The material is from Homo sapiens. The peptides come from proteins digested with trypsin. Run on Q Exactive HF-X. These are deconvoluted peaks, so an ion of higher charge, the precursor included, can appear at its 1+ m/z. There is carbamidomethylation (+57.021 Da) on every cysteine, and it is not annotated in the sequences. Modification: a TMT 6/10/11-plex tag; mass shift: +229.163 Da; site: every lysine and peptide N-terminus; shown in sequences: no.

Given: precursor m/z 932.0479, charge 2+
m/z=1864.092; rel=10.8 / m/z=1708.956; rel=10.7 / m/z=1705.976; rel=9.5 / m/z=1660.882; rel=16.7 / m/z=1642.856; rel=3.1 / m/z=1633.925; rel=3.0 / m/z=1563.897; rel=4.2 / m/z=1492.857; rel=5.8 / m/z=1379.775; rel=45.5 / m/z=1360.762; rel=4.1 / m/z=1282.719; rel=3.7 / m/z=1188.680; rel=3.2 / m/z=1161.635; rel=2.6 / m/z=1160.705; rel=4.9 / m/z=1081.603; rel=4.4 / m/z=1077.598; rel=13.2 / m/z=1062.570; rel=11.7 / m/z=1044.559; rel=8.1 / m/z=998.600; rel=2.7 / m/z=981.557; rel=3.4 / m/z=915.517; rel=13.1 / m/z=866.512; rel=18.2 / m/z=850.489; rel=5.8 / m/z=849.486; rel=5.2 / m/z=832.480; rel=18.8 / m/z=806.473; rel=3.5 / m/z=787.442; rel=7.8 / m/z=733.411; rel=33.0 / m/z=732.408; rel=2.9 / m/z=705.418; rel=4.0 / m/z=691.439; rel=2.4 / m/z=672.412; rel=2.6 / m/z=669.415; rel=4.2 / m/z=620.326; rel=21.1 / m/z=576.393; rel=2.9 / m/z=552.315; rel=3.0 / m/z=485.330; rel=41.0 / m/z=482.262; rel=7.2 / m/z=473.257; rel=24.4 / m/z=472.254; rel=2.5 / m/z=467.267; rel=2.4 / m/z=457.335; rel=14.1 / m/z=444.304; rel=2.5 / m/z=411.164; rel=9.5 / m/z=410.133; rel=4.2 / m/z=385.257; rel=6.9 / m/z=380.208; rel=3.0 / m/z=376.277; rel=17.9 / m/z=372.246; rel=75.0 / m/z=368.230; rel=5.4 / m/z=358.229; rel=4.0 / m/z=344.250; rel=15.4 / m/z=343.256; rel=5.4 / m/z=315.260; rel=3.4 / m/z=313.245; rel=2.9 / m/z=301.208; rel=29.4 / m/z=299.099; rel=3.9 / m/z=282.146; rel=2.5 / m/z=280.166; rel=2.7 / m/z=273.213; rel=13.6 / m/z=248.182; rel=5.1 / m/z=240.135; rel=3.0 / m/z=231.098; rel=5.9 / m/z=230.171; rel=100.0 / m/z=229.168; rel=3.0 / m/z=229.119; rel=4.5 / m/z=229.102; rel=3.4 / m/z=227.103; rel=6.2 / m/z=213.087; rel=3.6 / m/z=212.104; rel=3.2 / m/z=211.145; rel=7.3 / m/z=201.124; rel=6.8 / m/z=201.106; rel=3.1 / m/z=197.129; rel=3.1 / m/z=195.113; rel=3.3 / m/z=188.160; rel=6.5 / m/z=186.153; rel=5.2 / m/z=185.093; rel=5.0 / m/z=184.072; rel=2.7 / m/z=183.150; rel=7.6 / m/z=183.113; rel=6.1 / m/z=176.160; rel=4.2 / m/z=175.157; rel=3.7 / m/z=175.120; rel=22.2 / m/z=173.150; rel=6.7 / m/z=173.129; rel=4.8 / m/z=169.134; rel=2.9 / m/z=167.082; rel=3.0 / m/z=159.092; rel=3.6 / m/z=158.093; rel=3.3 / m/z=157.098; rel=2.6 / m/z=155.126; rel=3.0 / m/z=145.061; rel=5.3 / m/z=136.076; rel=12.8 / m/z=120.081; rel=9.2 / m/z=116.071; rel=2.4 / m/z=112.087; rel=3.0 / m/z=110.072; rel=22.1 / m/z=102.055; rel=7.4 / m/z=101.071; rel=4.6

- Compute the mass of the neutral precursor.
  M = (m/z − 1.00728) × 2 = 1862.081 Da.

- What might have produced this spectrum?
  AALPSLTNPPSLSPIR
How sure: near certain, 99%

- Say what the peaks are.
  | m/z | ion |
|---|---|
| 230.171 | cleaved tag |
| 372.246 | b2 |
| 485.330 | b3 |
| 301.208 | b1 |
| 175.120 | y1 |
| 866.512 | y8 |
| 344.250 | a2 |
| 457.335 | a3 |
| 273.213 | a1 |
| 482.262 | internal PPSLS |
| 385.257 | y3 |
| 368.230 | y3-NH3 |
| 849.486 | y8-NH3 |
| 1081.603 | y10 |
| 669.415 | b5 |
| 1360.762 | y13-H2O |
| 158.093 | y1-NH3 |
| 112.087 | imm(R-NH3) |
| 672.412 | y6 |
| 282.146 | internal PPS |

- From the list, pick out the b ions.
  b1, b2, b3 and b5.